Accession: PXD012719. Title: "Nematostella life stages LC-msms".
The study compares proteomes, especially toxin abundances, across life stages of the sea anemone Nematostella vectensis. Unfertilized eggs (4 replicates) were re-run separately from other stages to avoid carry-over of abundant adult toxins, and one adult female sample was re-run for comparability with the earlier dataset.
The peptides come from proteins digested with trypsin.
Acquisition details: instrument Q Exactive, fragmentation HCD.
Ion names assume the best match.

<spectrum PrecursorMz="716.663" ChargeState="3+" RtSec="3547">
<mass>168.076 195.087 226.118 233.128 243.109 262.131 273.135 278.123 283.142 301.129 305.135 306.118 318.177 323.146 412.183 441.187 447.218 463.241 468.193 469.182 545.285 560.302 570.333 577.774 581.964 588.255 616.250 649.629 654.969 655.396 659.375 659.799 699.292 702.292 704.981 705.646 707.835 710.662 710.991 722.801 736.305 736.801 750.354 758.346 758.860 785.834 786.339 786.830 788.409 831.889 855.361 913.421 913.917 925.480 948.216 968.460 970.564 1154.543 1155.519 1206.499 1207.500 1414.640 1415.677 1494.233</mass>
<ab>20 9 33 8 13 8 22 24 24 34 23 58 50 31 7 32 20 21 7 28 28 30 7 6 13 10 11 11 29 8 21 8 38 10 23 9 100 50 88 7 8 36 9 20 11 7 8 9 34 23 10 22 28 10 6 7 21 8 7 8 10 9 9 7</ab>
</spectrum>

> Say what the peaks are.
| m/z | ion |
|---|---|
| 318.177 | y3 |
| 447.218 | y4 |
| 560.302 | y5 |
| 659.375 | y6 |
| 788.409 | y7 |
| 925.480 | y8 |
| 463.241 | y8^2+ |
| 1154.543 | y10 |
| 577.774 | y10^2+ |
| 1414.640 | y12 |
| 707.835 | y12^2+ |
| 758.346 | y13^2+ |
| 831.889 | y14^2+ |
| 913.421 | y15^2+ |
| 654.969 | y16^3+ |
| 323.146 | b3 |
| 168.076 | b2-H2O |
| 305.135 | b3-H2O |
| 306.118 | b3-NH3 |
| 468.193 | b4-H2O |
| 469.182 | b4-NH3 |
| 616.250 | b5-NH3 |
| 1206.499 | b10-NH3 |
| 736.305 | b12-H2O^2+ |
| 736.801 | b12-NH3^2+ |
| 785.834 | b13-H2O^2+ |
| 786.339 | b13-NH3^2+ |
| 710.662 | precursor-H2O^3+ |
| 710.991 | precursor-NH3^3+ |
| 195.087 | GH internal |
| 273.135 | HY-CO internal |
| 301.129 | HY internal |
| 412.183 | YFT internal |
| 913.917 | y15^2+ isotope |
| 1207.500 | b10-NH3 isotope |

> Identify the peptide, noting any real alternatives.
QGHYFTPYNDHEVLEGNK
How sure: confident